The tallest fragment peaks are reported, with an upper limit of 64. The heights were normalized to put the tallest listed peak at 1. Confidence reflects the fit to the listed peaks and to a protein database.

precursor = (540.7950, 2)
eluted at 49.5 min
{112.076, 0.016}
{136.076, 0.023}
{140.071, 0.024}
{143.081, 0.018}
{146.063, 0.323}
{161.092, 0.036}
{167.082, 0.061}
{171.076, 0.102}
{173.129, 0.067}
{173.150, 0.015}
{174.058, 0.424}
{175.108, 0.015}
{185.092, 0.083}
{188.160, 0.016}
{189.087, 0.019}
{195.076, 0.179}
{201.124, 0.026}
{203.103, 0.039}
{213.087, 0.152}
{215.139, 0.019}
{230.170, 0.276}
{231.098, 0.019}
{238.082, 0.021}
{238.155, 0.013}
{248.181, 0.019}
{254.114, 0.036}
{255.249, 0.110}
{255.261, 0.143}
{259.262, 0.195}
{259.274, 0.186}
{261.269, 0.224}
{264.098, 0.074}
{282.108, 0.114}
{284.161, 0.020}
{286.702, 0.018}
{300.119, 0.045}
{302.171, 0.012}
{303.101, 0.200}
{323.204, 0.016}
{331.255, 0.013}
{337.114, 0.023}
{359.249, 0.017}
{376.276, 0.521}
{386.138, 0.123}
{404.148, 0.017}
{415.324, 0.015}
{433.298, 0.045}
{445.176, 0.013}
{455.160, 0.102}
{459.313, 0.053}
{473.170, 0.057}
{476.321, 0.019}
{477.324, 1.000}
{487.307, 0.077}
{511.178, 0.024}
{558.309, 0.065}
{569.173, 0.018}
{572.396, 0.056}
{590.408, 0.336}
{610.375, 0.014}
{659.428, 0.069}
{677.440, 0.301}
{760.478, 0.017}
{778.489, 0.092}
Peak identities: 376.276 (y1 +K(tmt)) | 677.440 (y4 +ITS) | 778.489 (y5 +T) | 174.058 (b1 +(ac)-M) | 303.101 (b2 +E) | 404.148 (b3 +T) | 359.249 (y1-NH3) | 659.428 (y4-H2O) | 760.478 (y5-H2O) | 386.138 (b3-H2O) | 146.063 (a1) | 284.161 (ITS-H2O internal) | 302.171 (ITS internal) | 230.170 (tag ion)
Best hit: (ac)-METITSK(tmt)
Confidence: 0.80
Could also be: (ac)-METISTK(tmt) (0.15)
These differ by one swap of neighbours.
Measured neutral mass: 1079.575 Da

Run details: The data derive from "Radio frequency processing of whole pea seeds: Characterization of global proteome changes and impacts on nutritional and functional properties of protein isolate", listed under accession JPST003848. This sample is of Lathyrus oleraceus subsp. oleraceus origin. Conditions of this sample: material: seed protein isolate. Proteolysis was carried out with trypsin. Instrument: Q Exactive.